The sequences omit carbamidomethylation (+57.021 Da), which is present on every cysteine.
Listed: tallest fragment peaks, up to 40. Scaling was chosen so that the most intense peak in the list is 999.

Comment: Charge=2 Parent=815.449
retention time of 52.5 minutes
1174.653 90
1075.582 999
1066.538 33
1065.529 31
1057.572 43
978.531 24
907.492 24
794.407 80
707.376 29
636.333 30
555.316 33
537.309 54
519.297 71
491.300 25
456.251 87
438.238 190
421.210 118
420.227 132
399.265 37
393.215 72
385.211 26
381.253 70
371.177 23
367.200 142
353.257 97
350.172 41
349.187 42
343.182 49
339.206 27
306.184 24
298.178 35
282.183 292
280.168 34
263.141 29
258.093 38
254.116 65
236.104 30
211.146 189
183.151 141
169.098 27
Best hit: SSPLAVPALSASSLSSR [almost certain, 99%]
Calculated monoisotopic mass: 1628.8733 Da
Matched intensity: 77%
Bonds covered: 9 of 16
Source protein: Zinc finger protein 692 (ZNF692, Q9BU19)
Protein positions: 250-266
Taxon: Homo sapiens
Precursor neutral mass: 1628.883 Da
Order taken from the database: S1-L4, S12-L14, S15-R17
Ion assignments:
1174.653 90 y12
1075.582 999 y11
1066.538 33 ?
1065.529 31 ?
1057.572 43 y11-H2O
978.531 24 y10
907.492 24 y9
794.407 80 y8
707.376 29 y7
636.333 30 y6
555.316 33 b6
537.309 54 b6-H2O
519.297 71 ?
491.300 25 ?
456.251 87 b5
438.238 190 b5-H2O
421.210 118 ?
420.227 132 ?
399.265 37 ?
393.215 72 ?
385.211 26 b4
381.253 70 int PLAV
371.177 23 ?
367.200 142 b4-H2O
353.257 97 ?
350.172 41 ?
349.187 42 y3
343.182 49 ?
339.206 27 int AVPA
306.184 24 ?
298.178 35 int SPL
282.183 292 int PLA
280.168 34 int SPL-H2O
263.141 29 ?
258.093 38 ?
254.116 65 b3-H2O
236.104 30 ?
211.146 189 int PL
183.151 141 int PL-CO
169.098 27 int PA

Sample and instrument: Organism of origin: Homo sapiens. Ions fragmented via HCD.